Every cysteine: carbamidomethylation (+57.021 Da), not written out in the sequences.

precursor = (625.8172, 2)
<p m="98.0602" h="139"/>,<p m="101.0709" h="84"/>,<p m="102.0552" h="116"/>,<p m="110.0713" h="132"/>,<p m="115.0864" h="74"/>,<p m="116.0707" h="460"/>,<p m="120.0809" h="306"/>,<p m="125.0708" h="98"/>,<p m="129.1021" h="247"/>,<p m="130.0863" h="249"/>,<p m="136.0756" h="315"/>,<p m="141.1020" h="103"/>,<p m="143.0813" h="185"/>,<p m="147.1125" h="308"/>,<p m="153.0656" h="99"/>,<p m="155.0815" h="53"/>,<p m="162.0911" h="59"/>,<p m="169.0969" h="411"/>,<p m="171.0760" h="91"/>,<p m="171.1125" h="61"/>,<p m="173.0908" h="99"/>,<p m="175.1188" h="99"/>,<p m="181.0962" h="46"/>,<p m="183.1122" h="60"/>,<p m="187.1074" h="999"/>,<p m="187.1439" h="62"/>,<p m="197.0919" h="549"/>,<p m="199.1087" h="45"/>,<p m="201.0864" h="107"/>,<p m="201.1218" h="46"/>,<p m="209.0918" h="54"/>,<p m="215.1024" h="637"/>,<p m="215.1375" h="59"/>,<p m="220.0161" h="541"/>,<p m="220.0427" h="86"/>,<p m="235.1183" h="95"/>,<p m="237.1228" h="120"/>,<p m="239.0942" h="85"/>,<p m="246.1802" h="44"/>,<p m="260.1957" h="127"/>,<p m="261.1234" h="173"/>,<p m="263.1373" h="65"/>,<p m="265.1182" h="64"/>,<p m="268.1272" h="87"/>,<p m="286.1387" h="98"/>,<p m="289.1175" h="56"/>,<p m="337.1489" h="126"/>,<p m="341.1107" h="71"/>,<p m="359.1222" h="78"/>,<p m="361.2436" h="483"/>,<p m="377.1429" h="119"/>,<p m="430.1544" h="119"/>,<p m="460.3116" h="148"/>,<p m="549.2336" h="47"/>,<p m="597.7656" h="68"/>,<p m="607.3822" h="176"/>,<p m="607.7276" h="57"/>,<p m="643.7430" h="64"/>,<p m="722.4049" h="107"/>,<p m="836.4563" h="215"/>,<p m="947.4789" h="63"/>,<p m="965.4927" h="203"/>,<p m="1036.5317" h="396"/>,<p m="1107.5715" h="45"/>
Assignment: (ac)-TAAENDFVTLK
Posterior probability: 80%
Lower-ranked matches: another sequence or form, probability 20%
Precursor neutral mass: 1249.620 Da
Identified fragments: imm E (102.0552); internal AA-CO (115.0864); a1 (116.0707); imm F (120.0809); y1-H2O (129.1021); y1-NH3 (130.0863); internal AA (143.0813); y1 (147.1125); internal AE-CO (173.0908); internal VT-H2O (183.1122); a2 (187.1074); internal TL-CO (187.1439); b2-H2O (197.0919); internal AE (201.0864); internal VT (201.1218); b2 (215.1024); internal TL (215.1375); y2 (260.1957); b3-H2O (268.1272); b3 (286.1387); internal END-H2O (341.1107); internal END (359.1222); y3 (361.2436); internal NDF (377.1429); internal AEND (430.1544); y4 (460.3116); y5 (607.3822); y6 (722.4049); y7 (836.4563); y8-H2O (947.4789); y8 (965.4927); y9 (1036.5317); y10 (1107.5715)

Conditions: In terms of species, the sample is from Plasmodium falciparum 3D7. Sample conditions: material: asexual blood-stage parasites (saponin-isolated); extract: anti-HA immunoprecipitate. Peptides were generated by digestion with trypsin. The spectra come from Q Exactive HF, and fragmentation was by HCD.